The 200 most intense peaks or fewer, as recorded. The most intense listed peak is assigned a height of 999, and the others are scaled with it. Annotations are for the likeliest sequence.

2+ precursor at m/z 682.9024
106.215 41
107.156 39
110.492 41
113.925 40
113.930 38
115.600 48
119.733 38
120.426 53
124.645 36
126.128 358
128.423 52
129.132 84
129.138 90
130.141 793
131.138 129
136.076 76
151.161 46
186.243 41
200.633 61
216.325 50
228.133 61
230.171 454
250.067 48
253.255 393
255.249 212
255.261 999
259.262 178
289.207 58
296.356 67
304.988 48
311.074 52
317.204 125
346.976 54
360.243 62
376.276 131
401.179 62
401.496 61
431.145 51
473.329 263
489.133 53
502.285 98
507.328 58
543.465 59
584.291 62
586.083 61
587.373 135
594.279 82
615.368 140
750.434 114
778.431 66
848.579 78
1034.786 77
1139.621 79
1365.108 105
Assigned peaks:
reporter ion	126.128
reporter ion	129.132
reporter ion	129.138
reporter ion	130.141
reporter ion	131.138
Imm-Y	136.076
whole tag	230.171
a1	289.207
b1	317.204
a2	360.243
y1	376.276
y2	473.329
b3	502.285
y3	587.373
b4	615.368
y4	750.434
b5	778.431
Peptide: (tmt)-SANLYNPK(tmt) (very strong, 99%)
PTMs: a TMT 6/10/11-plex tag on the N-terminus and a TMT 6/10/11-plex tag on K8
Elemental formula: C56[13C]8H103N13[15N]2O17
Taxon: Mytilus galloprovincialis
Measured neutral mass: 1363.790 Da

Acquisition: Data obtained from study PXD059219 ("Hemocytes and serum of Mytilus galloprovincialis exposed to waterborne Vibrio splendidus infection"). Origin (species): Mytilus galloprovincialis. Experimental condition: run type: fraction series; material: hemocytes; tmt mix: 5 control and 5 Vibrio splendidus infected pools; fraction: high pH fraction 6. Protein digestion was performed with trypsin. The peptides were measured on LTQ Orbitrap Elite.